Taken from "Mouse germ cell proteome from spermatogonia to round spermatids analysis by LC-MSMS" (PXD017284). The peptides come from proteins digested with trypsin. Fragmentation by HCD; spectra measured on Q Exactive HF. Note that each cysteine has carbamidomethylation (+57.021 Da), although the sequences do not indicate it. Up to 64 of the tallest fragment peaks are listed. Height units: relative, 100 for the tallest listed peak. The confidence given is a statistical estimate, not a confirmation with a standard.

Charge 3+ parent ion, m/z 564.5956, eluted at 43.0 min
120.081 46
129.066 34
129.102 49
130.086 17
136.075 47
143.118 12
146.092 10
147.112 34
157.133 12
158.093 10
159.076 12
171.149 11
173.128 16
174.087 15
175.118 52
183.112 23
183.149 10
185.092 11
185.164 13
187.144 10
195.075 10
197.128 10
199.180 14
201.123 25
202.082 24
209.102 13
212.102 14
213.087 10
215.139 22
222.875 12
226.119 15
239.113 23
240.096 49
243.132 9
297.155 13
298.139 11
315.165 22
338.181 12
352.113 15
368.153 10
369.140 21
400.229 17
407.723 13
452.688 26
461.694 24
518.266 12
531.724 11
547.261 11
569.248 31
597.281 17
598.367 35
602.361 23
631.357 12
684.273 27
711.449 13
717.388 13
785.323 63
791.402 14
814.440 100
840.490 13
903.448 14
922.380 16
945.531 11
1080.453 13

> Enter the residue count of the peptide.
Peptide length = 14 residues.

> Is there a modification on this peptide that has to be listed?
No, there is none to report.

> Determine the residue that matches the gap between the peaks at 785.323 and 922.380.
The separation is 137.057, consistent with histidine (H) at residue mass 137.059.

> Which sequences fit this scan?
QQELLSAHTDFCSR
Estimated confidence: 99%

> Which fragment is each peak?
120.081 [immonium F], 158.093 [y1-NH3+], 175.118 [y1+], 239.113 [b2-H2O+], 240.096 [b2-NH3+], 368.153 [b3-H2O+], 369.140 [b3-NH3+], 452.688 [y7-H2O++], 461.694 [y7++], 531.724 [y9-H2O++], 569.248 [y4+], 684.273 [y5+], 785.323 [y6+], 922.380 [y7+], 1080.453 [y9+]

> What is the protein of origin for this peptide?
E3 ubiquitin-protein ligase ZNF598 (Znf598, Q80YR4), residues 828 to 841.